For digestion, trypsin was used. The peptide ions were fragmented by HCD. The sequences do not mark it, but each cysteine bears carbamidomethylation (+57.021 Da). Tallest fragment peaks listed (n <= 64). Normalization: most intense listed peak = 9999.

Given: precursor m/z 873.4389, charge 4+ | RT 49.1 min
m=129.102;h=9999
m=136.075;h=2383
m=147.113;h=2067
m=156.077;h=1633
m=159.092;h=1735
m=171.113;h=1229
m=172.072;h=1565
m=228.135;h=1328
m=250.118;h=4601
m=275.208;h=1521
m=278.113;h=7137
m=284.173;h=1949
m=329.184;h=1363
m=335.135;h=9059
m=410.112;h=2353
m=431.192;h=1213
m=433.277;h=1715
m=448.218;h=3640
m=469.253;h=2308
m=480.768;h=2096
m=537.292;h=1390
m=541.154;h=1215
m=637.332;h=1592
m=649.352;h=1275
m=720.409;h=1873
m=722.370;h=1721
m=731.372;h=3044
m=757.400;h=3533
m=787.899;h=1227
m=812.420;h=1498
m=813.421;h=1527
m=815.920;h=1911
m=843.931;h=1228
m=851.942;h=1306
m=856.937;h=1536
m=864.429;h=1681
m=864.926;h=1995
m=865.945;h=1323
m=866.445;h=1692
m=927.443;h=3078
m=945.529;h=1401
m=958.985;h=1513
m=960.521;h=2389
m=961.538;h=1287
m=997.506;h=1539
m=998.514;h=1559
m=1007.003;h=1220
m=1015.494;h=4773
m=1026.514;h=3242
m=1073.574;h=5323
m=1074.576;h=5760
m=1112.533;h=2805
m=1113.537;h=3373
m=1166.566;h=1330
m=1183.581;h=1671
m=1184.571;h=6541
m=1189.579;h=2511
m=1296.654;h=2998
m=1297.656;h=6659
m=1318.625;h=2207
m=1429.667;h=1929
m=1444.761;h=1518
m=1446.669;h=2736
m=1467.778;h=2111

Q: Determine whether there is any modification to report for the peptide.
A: Yes, list cyclisation to pyroglutamate on the N-terminus.

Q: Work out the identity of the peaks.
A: 147.113 (y1) | 275.208 (y2) | 433.277 (y4) | 649.352 (y6) | 812.420 (y7) | 927.443 (y8) | 1026.514 (y9) | 1189.579 (y10) | 1318.625 (y11) | 1446.669 (y12) | 787.899 (y13^2+) | 1015.494 (y17^2+) | 960.521 (b9) | 480.768 (b9^2+) | 637.332 (b12^2+) | 731.372 (b14^2+) | 865.945 (b17^2+) | 958.985 (b18^2+) | 129.102 (y1-H2O) | 1429.667 (y12-NH3) | 757.400 (b7-H2O) | 722.370 (b14-H2O^2+) | 856.937 (b17-H2O^2+) | 136.075 (imm(Y)) | 159.092 (imm(W)) | 813.421 (y7 13C) | 866.445 (b17^2+ 13C)

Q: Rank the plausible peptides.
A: [Gln->pyro-Glu]-QGLLDKHGKPTDSTPATWKQEYVDYSESAKK
Confidence: highly likely
Competing matches: none close

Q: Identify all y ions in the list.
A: y1, y2, y4, y6, y7, y8, y9, y10, y11, y12, y13 and y17.